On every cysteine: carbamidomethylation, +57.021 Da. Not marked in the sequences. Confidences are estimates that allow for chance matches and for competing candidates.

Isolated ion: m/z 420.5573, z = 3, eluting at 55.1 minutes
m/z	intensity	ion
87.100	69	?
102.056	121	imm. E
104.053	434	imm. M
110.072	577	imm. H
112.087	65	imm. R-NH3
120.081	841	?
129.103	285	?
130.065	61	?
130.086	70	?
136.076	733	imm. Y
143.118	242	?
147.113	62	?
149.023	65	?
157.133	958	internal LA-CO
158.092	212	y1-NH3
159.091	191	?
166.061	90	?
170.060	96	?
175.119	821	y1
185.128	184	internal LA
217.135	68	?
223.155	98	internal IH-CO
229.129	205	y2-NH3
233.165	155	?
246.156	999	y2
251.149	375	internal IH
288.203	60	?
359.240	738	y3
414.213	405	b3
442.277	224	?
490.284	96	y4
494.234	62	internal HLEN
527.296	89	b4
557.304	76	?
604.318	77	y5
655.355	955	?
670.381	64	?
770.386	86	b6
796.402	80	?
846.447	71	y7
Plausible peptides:
#1 YIHLENMLAR: 0.99
Elemental formula: C56H90N16O15S; Calculated monoisotopic mass: 1258.6492 Da; Precursor mass error: +0.7 ppm; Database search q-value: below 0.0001; Measured neutral mass: 1258.650 Da

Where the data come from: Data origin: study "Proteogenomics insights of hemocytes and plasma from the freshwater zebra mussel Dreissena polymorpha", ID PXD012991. Derived from Dreissena polymorpha. Digestion protease: trypsin. Instrument used: Q Exactive.